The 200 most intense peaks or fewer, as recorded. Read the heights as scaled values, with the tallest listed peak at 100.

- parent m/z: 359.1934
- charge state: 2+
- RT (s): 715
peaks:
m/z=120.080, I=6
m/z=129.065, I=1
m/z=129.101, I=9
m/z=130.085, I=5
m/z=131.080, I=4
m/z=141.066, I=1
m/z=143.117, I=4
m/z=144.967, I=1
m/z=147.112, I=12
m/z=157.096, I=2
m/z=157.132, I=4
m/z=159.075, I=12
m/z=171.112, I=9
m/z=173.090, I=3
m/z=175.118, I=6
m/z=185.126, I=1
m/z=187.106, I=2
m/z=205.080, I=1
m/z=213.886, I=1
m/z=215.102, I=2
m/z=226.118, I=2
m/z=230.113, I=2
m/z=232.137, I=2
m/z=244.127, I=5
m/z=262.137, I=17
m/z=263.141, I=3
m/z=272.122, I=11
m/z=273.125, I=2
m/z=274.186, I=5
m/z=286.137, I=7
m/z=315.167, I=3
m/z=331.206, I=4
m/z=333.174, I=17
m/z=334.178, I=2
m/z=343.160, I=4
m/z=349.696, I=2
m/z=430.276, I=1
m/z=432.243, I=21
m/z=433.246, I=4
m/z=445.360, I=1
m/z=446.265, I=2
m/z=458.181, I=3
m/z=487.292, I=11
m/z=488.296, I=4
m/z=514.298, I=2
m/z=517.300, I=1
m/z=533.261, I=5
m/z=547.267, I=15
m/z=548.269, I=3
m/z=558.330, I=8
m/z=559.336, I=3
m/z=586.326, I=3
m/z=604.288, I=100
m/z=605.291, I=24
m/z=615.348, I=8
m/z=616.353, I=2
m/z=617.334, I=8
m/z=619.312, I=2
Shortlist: {"IGDVADK": "99%"}
PTMs: none; Formula: C30H52N8O12; Precursor error: +2.5 ppm; Measured neutral mass: 716.372 Da
Peak assignments: {"129.10": "y(1)-H2O", "130.09": "y(1)-NH3", "143.12": "a(2)", "147.11": "y(1)", "171.11": "b(2)", "187.11": "internal DV-CO", "215.10": "internal DV", "244.13": "y(2)-H2O", "262.14": "y(2)", "263.14": "y(2) iso1", "272.12": "internal GDV", "273.13": "internal GDV iso1", "286.14": "b(3)", "315.17": "y(3)-H2O", "333.17": "y(3)", "334.18": "y(3) iso1", "343.16": "internal GDVA", "432.24": "y(4)", "433.25": "y(4) iso1", "547.27": "y(5)", "548.27": "y(5) iso1", "604.29": "y(6)", "605.29": "y(6) iso1"}

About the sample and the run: Proteolysis was carried out with trypsin. Fragmentation by HCD; spectra measured on Orbitrap Exploris 480.